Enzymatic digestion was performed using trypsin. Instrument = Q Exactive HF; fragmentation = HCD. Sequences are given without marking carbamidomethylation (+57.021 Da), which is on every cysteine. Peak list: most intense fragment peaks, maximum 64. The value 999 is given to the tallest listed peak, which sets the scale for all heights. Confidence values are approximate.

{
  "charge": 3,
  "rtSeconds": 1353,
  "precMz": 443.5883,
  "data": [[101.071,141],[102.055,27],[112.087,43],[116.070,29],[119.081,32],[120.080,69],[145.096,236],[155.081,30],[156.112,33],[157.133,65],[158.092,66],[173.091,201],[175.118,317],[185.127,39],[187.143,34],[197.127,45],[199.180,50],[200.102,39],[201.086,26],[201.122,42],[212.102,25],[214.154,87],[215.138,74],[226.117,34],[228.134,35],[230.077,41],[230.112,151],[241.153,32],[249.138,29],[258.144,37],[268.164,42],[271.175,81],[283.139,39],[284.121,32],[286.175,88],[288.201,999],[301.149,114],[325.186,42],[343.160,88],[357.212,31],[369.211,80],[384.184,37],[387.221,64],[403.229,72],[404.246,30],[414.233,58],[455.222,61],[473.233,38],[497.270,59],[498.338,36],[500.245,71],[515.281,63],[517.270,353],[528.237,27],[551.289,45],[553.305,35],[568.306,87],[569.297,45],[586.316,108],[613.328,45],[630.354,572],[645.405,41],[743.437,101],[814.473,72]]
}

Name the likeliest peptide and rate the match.
TAITQAIINDLR
How sure: firm, 99%
Other contenders: none

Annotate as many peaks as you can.
101.071 -> immonium Q | 112.087 -> immonium R-NH3 | 145.096 -> a2 | 155.081 -> b2-H2O | 157.133 -> internal AI-CO | 158.092 -> y1-NH3 | 173.091 -> b2 | 175.118 -> y1 | 185.127 -> internal AI | 187.143 -> internal IT-CO | 197.127 -> internal IT-H2O | 200.102 -> internal QA | 212.102 -> internal TQ-H2O | 215.138 -> internal IT | 228.134 -> internal IN | 230.077 -> internal ND | 230.112 -> internal TQ | 268.164 -> b3-H2O | 271.175 -> y2-NH3 | 283.139 -> internal TQA-H2O | 286.175 -> b3 | 288.201 -> y2 | 301.149 -> internal TQA | 343.160 -> internal IND | 369.211 -> b4-H2O | 387.221 -> b4 | 403.229 -> y3 | 414.233 -> internal AITQ | 497.270 -> b5-H2O | 500.245 -> y4-NH3 | 515.281 -> b5 | 517.270 -> y4 | 568.306 -> b6-H2O | 586.316 -> b6 | 613.328 -> y5-NH3 | 630.354 -> y5 | 743.437 -> y6 | 814.473 -> y7

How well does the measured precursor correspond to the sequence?
We calculate m/z 443.5893, so the error is -2.2 ppm.

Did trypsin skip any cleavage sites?
No, none.

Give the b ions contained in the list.
b2, b3, b4, b5 and b6.